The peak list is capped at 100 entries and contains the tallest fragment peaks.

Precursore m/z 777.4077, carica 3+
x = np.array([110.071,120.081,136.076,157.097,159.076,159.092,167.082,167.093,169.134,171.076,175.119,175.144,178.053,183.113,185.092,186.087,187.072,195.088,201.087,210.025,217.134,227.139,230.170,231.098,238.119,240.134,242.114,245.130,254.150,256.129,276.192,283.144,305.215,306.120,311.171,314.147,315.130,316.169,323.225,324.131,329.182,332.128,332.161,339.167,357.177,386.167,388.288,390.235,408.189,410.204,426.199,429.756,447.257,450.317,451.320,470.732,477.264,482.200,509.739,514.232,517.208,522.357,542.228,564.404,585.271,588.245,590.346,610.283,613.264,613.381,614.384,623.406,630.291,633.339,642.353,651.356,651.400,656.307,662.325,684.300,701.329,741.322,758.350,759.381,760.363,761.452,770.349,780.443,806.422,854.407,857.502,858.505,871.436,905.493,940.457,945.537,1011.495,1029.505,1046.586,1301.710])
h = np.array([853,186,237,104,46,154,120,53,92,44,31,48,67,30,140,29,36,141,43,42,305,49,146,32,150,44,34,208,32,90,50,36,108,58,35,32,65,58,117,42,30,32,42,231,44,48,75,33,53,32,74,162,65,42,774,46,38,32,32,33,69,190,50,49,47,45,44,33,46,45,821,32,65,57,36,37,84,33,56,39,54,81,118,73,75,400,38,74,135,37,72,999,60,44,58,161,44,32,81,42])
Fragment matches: y1 +K[TMTpro] (451.320), y2 +Y (614.384), y3 +F (761.452), y4 +P (858.505), y4(2+) (429.756), y5 +S (945.537), y6 +T (1046.586), y9 +PSA (1301.710), y9(2+) (651.356), b2 +IM (245.130), b3 +A (316.169), b6 +ENA (630.291), b7 +A (701.329), b8 +G (758.350), b9 +I (871.436), b11 +SA (1029.505), y9-H2O(2+) (642.353), b5-NH3 (542.228), b6-NH3 (613.264), b7-NH3 (684.300), b8-NH3 (741.322), b9-NH3 (854.407), b10-H2O (940.457), b11-H2O (1011.495), PS-CO internal (157.097), SA internal (159.076), PS-H2O internal (167.082), PS internal (185.092), NA internal (186.087), AE internal (201.087), SAP-H2O internal (238.119), SAP internal (256.129), NAAG internal (314.147), AEN internal (315.130), AGIS internal (329.182), MAE internal (332.128), SPF internal (332.161), PSAT internal (357.177), AENA internal (386.167), PFY internal (408.189), F immonium (120.081), Y immonium (136.076), intact tag (305.215)
Top candidate: IMAENAAGISAPSATSPFYK[TMTpro]
Certainty: 0.99
Mods: a TMTpro tag on K20
Error: +2.7 ppm
Cleavages seen: 13 of 19
Protein match: Titin (Ttn, A2ASS6)
Location: 23518-23537
Observed mass: 2329.201 Da
Order not fixed by the main ion series: I1-M2, E4-A6, S10-A11, P12-A14

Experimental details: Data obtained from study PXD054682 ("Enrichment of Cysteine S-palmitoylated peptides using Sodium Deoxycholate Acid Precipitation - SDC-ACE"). Species listed for the study: Acyrthosiphon pisum and Mus musculus. Experimental condition: material: tissue membrane protein fraction (pooled TMT mix of six tissues); tmt channels: kidney, heart, brain, liver, brown adipose tissue, white adipose tissue (2 replicates each), tissue mixture; extract: SDC-ACE enriched de-palmitoylated peptides; method: TMTpro labelling, high pH RP fractionation, Orbitrap Exploris 480, HCD; fraction: high pH fraction 05. Protease used: trypsin. The peptide ions were fragmented by HCD.